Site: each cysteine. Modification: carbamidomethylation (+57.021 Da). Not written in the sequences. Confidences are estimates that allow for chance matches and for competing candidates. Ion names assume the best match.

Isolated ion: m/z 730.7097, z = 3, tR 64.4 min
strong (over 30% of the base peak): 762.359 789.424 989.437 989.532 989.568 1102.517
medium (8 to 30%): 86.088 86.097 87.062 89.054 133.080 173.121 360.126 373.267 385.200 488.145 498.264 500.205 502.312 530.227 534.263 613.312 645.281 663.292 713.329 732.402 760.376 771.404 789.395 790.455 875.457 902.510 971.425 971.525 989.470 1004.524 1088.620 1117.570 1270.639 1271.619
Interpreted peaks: 502.312 y4, 732.402 y6, 789.424 y7, 902.510 y8, 989.532 y9, 1088.620 y10, 385.200 b4, 613.312 b6, 760.376 b7, 989.470 b9, 1102.517 b10, 771.404 y7-H2O, 971.525 y9-H2O, 971.425 b9-H2O, 1270.639 b12-H2O, 1271.619 b12-NH3, 86.097 imm(L/I)
Best match: LPSSIDFNDLVSIGTEELIK (90%)
Mods: none
Molecular formula: C98H160N22O34
Explained intensity: 45%
Backbone bonds with an ion: 10 of 19
Order taken from the database: L1-S4, I5-D6, N8-D9, T15-E16, E17-K20

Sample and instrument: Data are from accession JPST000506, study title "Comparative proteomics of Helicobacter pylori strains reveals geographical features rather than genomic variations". The digestion used trypsin.